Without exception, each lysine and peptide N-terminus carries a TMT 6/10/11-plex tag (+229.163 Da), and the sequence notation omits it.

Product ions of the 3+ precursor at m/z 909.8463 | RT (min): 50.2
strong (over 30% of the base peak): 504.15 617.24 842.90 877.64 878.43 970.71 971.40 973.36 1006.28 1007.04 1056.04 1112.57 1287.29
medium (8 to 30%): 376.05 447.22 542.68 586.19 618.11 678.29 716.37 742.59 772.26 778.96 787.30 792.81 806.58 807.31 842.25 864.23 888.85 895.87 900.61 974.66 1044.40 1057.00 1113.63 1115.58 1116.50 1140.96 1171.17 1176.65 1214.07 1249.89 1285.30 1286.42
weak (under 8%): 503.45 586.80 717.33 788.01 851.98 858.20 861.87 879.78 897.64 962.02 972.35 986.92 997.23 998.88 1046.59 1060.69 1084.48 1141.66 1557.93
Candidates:
* AGGKPSQSPSQEAAGEAVLGAK, firm, 99%
Modifications: only the fixed ones; Monoisotopic mass: 2726.5171 Da; Precursor mass error: -0.0 ppm; Matched intensity: 64%; Cleavages seen: 14 of 21; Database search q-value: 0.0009; From protein: Tyrosine-protein kinase ABL1 (ABL1, P00519); Location: 910-931; Species: Homo sapiens; Neutral mass: 2726.517 Da; Order taken from the database: G2-K4, P5-Q7, P9-Q11, G15-E16
Ion assignments: 1056.04 is b18^2+ | 1112.57 is b19^2+ | 617.24 is y4 | 1006.28 is b17^2+ | 504.15 is y3 | 878.43 is b14^2+ | 970.71 is b16^2+ | 842.90 is b13^2+ | 973.36 is y8 | 742.59 is b11^2+ | 716.37 is y5 | 807.31 is b12^2+ | 787.30 is y6 | 1140.96 is b20^2+ | 1115.58 is y10 | 1176.65 is b21^2+ or y20-H2O^2+ | 1044.40 is y9 | 376.05 is y1 | 586.19 is b8^2+ | 447.22 is y2 | 1116.50 is y10 13C | 772.26 is b4 | 778.96 is y14^2+ | 1214.07 is y21^2+ | 618.11 is y4 13C | 542.68 is b7^2+ | 678.29 is b10^2+ or y12-NH3^2+ | 1084.48 is b7 | 717.33 is y5 13C | 962.02 is b16-H2O^2+

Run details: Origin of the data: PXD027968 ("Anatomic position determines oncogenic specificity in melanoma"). Organism of origin: Homo sapiens. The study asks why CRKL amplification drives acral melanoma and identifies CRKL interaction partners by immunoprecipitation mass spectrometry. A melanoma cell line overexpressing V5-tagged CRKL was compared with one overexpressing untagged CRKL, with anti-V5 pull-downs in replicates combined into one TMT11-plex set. Sample conditions: strain: WM3918; material: melanoma cells; genotype: CRKL overexpression; extract: anti-V5 immunoprecipitation; multiplexed groups: V5-tagged CRKL bait (6 replicates) and untagged CRKL control (5 replicates). The proteins had been digested by trypsin. These are CID spectra acquired on Orbitrap Fusion Lumos. Fragment tolerance: 0.5 m/z.